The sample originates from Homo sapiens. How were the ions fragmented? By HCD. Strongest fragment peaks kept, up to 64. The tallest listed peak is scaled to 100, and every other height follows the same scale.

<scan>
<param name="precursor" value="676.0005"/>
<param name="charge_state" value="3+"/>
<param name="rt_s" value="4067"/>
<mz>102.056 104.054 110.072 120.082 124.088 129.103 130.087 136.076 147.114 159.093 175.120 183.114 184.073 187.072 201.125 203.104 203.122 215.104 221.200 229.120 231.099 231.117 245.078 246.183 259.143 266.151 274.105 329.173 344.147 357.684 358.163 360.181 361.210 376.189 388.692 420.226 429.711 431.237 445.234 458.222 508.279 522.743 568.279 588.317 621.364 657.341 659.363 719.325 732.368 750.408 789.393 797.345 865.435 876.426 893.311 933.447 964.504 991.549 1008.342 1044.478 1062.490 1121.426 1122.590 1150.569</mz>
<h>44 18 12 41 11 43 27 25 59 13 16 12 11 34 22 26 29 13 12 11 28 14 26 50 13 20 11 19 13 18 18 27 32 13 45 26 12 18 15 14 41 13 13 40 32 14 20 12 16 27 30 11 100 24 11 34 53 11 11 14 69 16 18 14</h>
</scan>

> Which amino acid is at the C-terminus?
Lysine (K).

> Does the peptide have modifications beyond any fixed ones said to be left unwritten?
No, there is none to report.

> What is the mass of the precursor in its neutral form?
2024.980 Da, which is the difference m/z − 1.00728 multiplied by 3.

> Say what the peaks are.
102.056	E immonium
120.082	F immonium
129.103	y1-H2O
130.087	y1-NH3
147.114	y1
187.072	internal GE
201.125	internal EV-CO
215.104	internal VD
229.120	internal EV
245.078	internal DE
246.183	y2
266.151	b3
274.105	internal SGE
344.147	internal EVD
358.163	internal DEL
361.210	y3
376.189	internal LFD
420.226	b5
508.279	y4
588.317	b7
621.364	y5
657.341	b8-H2O
732.368	b9
750.408	y6
789.393	b10
865.435	y7
876.426	b11
933.447	b12
964.504	y8
1044.478	b13-H2O
1062.490	b13
1150.569	y10

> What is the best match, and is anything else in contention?
PPAPGPASGGSGEVDELFDVK, probability 0.99

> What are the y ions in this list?
y1, y2, y3, y4, y5, y6, y7, y8 and y10.